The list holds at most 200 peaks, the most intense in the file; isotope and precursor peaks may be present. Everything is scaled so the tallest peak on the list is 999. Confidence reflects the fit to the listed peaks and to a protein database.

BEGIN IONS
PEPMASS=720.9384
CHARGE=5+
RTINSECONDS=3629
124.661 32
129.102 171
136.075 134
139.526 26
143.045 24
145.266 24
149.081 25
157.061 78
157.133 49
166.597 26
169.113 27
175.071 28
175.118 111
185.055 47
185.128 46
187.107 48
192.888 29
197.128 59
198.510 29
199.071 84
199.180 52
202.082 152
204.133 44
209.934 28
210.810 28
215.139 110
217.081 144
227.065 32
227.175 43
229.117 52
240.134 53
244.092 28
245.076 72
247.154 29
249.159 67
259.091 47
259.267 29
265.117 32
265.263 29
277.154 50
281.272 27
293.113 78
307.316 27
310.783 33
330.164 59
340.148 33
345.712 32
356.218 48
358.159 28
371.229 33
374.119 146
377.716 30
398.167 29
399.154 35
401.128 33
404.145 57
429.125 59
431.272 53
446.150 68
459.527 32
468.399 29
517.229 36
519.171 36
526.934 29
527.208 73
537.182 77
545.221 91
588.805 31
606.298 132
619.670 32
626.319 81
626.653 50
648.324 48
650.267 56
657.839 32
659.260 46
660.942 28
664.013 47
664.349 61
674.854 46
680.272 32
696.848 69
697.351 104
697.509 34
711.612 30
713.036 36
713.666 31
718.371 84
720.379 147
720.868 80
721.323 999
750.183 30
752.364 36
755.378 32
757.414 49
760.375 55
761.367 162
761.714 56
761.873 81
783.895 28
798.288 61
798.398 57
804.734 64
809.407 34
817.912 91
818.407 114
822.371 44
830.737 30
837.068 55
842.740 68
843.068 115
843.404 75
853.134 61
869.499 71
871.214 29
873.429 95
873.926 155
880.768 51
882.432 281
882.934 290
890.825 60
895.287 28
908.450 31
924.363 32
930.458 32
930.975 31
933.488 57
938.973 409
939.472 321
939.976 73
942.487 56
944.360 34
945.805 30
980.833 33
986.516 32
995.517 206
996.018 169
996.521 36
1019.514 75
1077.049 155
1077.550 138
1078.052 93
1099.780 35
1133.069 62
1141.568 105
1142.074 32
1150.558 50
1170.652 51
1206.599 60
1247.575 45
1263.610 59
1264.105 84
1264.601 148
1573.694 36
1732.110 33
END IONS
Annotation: Y immonium at 136.075 | int SS-H2O at 157.061 | int SS at 175.071 | y1 at 175.118 | b2-NH3 at 185.055 | int SE-H2O at 199.071 | int LI-CO at 199.180 | b2 at 202.082 | int SE at 217.081 | int ED-H2O at 227.065 | int LI at 227.175 | int LD at 229.117 | int NE at 244.092 | int ED at 245.076 | int YL-CO at 249.159 | int EE at 259.091 | int EY-CO at 265.117 | int YL at 277.154 | int EY at 293.113 | int SEL at 330.164 | int ELD-H2O at 340.148 | int LIE at 356.218 | int ELD at 358.159 | int LEK at 371.229 | int DEE at 374.119 | b4-NH3 at 429.125 | y3 at 431.272 | b4 at 446.150 | a5 at 517.229 | b5-H2O at 527.208 | int DEEY at 537.182 | b5 at 545.221 | y15+++ at 626.319 | y15+++ M+1 at 626.653 | b6 at 659.260 | y16+++ at 664.013 | y16+++ M+1 at 664.349 | y11++ at 696.848 | y11++ M+1 at 697.351 | y17+++ at 718.371 | y12-H2O++ at 752.364 | y12++ at 761.367 | y12++ M+1 at 761.873 | y13-NH3++ at 809.407 | y13++ at 817.912 | y13++ M+1 at 818.407 | y20+++ at 842.740 | y20+++ M+1 at 843.068 | y20+++ M+2 at 843.404 | y14-H2O++ at 873.429 | y14-NH3++ at 873.926 | y14++ at 882.432 | y14++ M+1 at 882.934 | y15-NH3++ at 930.458 | y15++ at 938.973 | y15++ M+1 at 939.472 | y15++ M+2 at 939.976 | b9-H2O at 944.360 | y16-H2O++ at 986.516 | y16++ at 995.517 | y16++ M+1 at 996.018 | y16++ M+2 at 996.521 | y8 at 1019.514 | y17++ at 1077.049 | y17++ M+1 at 1077.550 | y17++ M+2 at 1078.052 | y18++ at 1141.568 | y18++ M+1 at 1142.074 | y9 at 1150.558 | y10-NH3 at 1247.575 | y20++ at 1263.610 | y20++ M+1 at 1264.105 | y10 at 1264.601
Best match: SNEDVNSSELDEEYLIELEKNMSDEEKQKR (secure, 99%)
Mods: none
Explained intensity: 59%
Cleavages seen: 18 of 29
Residues the ladder does not order: S1-N2, E3-D4, S7-L10, D11-E12, S23-K27, Q28-K29

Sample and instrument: Origin (species): Homo sapiens. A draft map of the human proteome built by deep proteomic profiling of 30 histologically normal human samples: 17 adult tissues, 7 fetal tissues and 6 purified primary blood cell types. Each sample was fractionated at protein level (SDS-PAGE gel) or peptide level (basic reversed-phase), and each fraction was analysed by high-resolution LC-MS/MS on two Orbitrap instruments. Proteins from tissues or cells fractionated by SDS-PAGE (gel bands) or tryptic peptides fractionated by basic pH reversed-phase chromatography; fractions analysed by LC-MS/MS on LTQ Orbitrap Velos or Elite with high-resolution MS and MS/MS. Sample conditions: clinical group: histologically normal; time: fetal; material: ovary; extract: basic reversed-phase peptide fractionation; method: basic reversed-phase fractionation, LTQ Orbitrap Elite; fraction: 20. Proteins were cut into peptides with trypsin. Acquired with HCD fragmentation.